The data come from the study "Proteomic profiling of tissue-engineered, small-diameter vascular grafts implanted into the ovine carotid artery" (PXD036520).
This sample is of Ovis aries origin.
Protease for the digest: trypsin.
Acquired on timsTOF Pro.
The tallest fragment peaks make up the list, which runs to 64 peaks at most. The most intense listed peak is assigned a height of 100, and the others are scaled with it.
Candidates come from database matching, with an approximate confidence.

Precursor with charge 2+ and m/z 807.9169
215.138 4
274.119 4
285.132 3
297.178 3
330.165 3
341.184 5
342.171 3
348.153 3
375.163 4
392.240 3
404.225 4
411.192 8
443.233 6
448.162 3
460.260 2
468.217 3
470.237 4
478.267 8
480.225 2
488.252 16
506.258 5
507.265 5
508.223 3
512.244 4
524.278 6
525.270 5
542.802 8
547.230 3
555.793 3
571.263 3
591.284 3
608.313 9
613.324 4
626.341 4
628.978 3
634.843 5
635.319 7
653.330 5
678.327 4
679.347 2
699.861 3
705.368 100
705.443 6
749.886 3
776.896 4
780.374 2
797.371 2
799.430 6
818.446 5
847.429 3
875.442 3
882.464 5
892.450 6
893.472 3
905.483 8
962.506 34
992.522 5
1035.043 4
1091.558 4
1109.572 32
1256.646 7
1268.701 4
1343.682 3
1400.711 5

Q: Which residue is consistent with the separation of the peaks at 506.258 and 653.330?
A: With a residue mass of 147.068, phenylalanine (F) matches the gap of 147.072.

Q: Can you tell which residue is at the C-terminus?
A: That is arginine (R).

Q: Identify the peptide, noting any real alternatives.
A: TLGSFFGSLPGFSAAR
How sure: confident

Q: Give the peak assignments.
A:
ion	m/z
y4	404.225
y6	608.313
y7	705.368
y8	818.446
y9	905.483
y10	962.506
y11	1109.572
y12	1256.646
y13	1343.682
y14	1400.711
b2	215.138
b5	506.258
b6	653.330
b8	797.371
y6-NH3	591.284
y11-H2O	1091.558
b4-H2O	341.184
b5-H2O	488.252
b6-H2O	635.319
b9-H2O	892.450
a5	478.267

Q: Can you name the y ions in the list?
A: y4, y6, y7, y8, y9, y10, y11, y12, y13 and y14.

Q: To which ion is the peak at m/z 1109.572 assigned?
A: The peak at m/z 1109.572 is assigned to y11, which represents the last 11 residues (FGSLPGFSAAR), charge 1+.

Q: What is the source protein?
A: Uncharacterized protein (PLIN4, A0AC11D8H5), residues 17 to 32; it is shared, with other genes numbering 1.